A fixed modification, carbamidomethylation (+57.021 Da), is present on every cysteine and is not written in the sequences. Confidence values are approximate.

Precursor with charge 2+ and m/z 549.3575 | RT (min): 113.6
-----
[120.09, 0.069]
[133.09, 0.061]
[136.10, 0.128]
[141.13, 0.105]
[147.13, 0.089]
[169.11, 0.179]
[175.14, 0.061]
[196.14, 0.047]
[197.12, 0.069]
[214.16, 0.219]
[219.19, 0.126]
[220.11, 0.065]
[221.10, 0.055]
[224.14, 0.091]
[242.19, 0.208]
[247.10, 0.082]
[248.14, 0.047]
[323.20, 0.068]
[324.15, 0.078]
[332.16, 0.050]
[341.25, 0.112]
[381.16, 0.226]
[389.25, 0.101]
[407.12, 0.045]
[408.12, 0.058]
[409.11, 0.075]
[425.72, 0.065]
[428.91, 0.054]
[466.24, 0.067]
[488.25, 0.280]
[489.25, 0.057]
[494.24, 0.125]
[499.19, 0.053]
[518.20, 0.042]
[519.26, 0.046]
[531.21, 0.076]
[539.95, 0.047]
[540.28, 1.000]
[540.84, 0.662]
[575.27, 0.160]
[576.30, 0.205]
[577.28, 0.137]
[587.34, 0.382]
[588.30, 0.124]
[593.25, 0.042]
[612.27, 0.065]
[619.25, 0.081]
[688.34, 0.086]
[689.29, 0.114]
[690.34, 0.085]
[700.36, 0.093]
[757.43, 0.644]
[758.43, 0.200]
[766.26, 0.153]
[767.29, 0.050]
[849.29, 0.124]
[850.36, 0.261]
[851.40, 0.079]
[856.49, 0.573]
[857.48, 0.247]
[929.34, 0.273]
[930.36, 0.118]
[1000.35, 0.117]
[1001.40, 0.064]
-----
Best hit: QLVGLVVLTR
ID confidence: very strong
Chemical formula: C50H92N14O13
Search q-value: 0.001
Source protein: Piwi-like protein 4 (Piwil4, Q8CGT6)
Position in protein: 291-300
Protein's organism: Mus musculus
Residues the ladder does not order: Q1-L2, L8-T9
Assignments: y1 = 175.14, a2 = 214.16, b2-18 = 224.14, b2 = 242.19, b3-18 = 323.20, b3-17 = 324.15, b3 = 341.25, b4-17 = 381.16, y3 = 389.25, y8(2+) = 428.91, y4 = 488.25, y4+i = 489.25, b5-17 = 494.24, precursor-18(2+) = 540.28, y5 = 587.34, y5+i = 588.30, b6-17 = 593.25, y6 = 700.36, y7 = 757.43, y7+i = 758.43, y8 = 856.49, y8+i = 857.48

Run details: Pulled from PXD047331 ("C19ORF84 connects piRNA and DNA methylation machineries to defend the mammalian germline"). The sample material stems from Mus musculus. The peptides result from digestion with trypsin. Acquired on Orbitrap Fusion Lumos with HCD. Low-resolution MS/MS; allow 0.5 m/z on fragment masses.